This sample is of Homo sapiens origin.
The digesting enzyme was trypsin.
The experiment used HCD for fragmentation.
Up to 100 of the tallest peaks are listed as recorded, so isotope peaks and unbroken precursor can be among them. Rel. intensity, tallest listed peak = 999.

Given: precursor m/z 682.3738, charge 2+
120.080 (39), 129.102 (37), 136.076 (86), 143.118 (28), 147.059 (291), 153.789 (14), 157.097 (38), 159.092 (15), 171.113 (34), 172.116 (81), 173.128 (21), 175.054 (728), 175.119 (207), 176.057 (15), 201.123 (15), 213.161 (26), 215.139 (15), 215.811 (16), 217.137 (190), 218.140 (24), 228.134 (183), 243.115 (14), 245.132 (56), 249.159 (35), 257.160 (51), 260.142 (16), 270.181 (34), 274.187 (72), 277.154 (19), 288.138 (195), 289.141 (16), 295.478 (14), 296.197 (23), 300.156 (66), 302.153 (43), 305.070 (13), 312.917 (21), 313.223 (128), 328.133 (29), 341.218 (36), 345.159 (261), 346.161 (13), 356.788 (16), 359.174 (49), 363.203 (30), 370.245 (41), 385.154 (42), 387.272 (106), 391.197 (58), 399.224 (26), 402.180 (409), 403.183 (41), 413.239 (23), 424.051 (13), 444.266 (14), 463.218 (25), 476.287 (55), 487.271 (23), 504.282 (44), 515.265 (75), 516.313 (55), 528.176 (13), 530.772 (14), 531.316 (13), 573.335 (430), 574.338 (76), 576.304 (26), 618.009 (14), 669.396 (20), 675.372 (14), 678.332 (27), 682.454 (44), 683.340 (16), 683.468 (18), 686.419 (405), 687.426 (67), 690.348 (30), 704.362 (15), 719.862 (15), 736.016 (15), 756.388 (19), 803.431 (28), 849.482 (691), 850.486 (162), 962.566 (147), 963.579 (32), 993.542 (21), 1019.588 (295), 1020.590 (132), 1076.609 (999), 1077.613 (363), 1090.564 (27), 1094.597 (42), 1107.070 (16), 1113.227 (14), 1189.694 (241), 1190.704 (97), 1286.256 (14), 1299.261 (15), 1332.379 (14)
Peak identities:
  175.119 y1+ +R
  274.187 y2+ +V
  387.272 y3+ +L
  516.313 y4+ +E
  573.335 y5+ +G
  686.419 y6+ +L
  849.482 y7+ +Y
  962.566 y8+ +L
  1019.588 y9+ +G
  1076.609 y10+ +G
  1189.694 y11+ +I
  175.054 b1+ +(carb)-M
  288.138 b2+ +I
  345.159 b3+ +G
  402.180 b4+ +G
  515.265 b5+ +L
  678.332 b6+ +Y
  1090.564 b10+
  257.160 y2-NH3+
  370.245 y3-NH3+
  669.396 y6-NH3+
  147.059 a1+
  260.142 a2+
  487.271 a5+
  143.118 internal-IG-CO
  171.113 internal-IG
  213.161 internal-LV
  228.134 internal-IGG
  249.159 internal-LY-CO
  277.154 internal-LY
  300.156 internal-LGE
  341.218 internal-IGGL
  391.197 internal-GGLY
  399.224 internal-GELV
  413.239 internal-LGEL
  463.218 internal-YLGE
  136.076 imm Y
  176.057 b1+ isotope
  289.141 b2+ isotope
  346.161 b3+ isotope
  403.183 b4+ isotope
  574.338 y5+ isotope
  687.426 y6+ isotope
  850.486 y7+ isotope
  1020.590 y9+ isotope
  1077.613 y10+ isotope
  1190.704 y11+ isotope
Possible peptides:
#1 (carb)-MIGGLYLGELVR (high)
Calculated mass: 1362.7330 Da
Share of listed intensity explained: 82%
Backbone bonds with an ion: 11 of 11
Protein: Hexokinase-3 (HK3, P52790)
Precursor neutral mass: 1362.733 Da